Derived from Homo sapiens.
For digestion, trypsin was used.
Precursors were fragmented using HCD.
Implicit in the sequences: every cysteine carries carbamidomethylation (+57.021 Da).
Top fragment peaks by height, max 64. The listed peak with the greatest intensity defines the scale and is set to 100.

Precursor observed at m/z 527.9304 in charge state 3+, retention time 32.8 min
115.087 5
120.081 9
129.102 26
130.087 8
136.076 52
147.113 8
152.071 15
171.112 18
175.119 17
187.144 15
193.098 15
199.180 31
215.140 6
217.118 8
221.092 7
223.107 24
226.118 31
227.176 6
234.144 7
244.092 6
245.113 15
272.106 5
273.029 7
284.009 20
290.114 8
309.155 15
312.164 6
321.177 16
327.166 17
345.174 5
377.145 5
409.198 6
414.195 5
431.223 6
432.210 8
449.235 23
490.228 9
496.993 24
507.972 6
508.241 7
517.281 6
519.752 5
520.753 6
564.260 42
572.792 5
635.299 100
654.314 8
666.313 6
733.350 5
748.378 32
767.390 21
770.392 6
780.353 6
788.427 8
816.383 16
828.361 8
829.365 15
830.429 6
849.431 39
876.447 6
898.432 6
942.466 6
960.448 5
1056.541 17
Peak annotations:
129.102 y1-H2O
130.087 y1-NH3
136.076 immonium Y
147.113 y1
171.112 b2
187.144 TL-CO internal
193.098 GY-CO internal
215.140 TL internal
217.118 y2-NH3
221.092 GY internal
226.118 PQ internal
234.144 y2
244.092 DQ internal
309.155 PQT-H2O internal
321.177 y3
327.166 PQT internal
414.195 SPQT internal
431.223 y4-H2O
432.210 y4-NH3
449.235 y4
490.228 b5-H2O
508.241 b5
564.260 y5
635.299 y6
733.350 b7
748.378 y7
816.383 b8-H2O
849.431 y8
Top hit: IGYSSPQTLADQSSK [secure, 99%]
Formula: C67H108N18O26 | Protein match: Fatty acid CoA ligase Acsl3 (ACSL3, O95573) | Residues: 349-363 | Neutral mass: 1580.769 Da | Residues whose order the peaks leave open: I1-G2, Y3-S5, P6-Q7